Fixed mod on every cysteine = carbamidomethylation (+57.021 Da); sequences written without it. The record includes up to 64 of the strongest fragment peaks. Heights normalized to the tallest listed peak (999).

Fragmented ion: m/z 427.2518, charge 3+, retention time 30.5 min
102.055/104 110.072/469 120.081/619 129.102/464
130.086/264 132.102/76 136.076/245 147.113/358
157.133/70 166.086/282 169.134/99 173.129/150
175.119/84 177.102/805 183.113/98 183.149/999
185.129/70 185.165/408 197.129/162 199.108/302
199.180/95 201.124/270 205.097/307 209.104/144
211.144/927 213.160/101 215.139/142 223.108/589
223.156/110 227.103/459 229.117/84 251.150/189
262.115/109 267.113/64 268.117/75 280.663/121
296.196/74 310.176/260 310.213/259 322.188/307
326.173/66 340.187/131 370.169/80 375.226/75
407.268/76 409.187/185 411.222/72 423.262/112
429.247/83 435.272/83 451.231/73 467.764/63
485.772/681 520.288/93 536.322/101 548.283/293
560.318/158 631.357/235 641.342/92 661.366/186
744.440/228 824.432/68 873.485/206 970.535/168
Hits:
1. PLVPEIAHIYK (confidence 99%)
Modifications: none
Formula: C62H98N14O15
Error: -0.0 ppm
Protein's organism: Saccharomyces cerevisiae
Measured neutral mass: 1278.734 Da
Termini: one end was not made by the enzyme
Order not shown by the fragments: P1-L2
Labelled peaks: 102.055 imm(E), 110.072 imm(H), 129.102 y1-H2O, 130.086 y1-NH3, 136.076 imm(Y), 147.113 y1, 157.133 internal IA-CO, 169.134 internal VP-CO, 183.149 a2, 185.129 internal IA, 185.165 internal LV-CO, 197.129 internal VP, 199.108 internal PE-CO, 209.104 internal AH, 211.144 b2, 213.160 internal LV, 223.156 internal HI-CO, 227.103 internal PE, 251.150 internal HI, 280.663 y4++, 310.176 y2, 310.213 b3, 322.188 internal IAH, 326.173 internal VPE, 340.187 internal PEI, 407.268 b4, 411.222 internal PEIA, 423.262 y3, 429.247 b8++, 435.272 internal IAHI, 451.231 internal EIAH, 485.772 y8++, 548.283 internal PEIAH, 560.318 y4, 631.357 y5, 661.366 internal PEIAHI, 744.440 y6, 873.485 y7, 970.535 y8

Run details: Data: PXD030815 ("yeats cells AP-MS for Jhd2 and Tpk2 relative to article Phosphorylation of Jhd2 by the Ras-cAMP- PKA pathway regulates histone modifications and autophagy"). The sample was sourced from Saccharomyces cerevisiae. Sample details: material: affinity-purified protein complexes from cell lysate; medium: YPD rich medium; time: grown to OD600 1.0; extract: anti-FLAG or IgG bead affinity purification, on-bead trypsin digest. Protein cleavage by trypsin. Tandem mass spectra were obtained on Q Exactive HF by means of HCD fragmentation.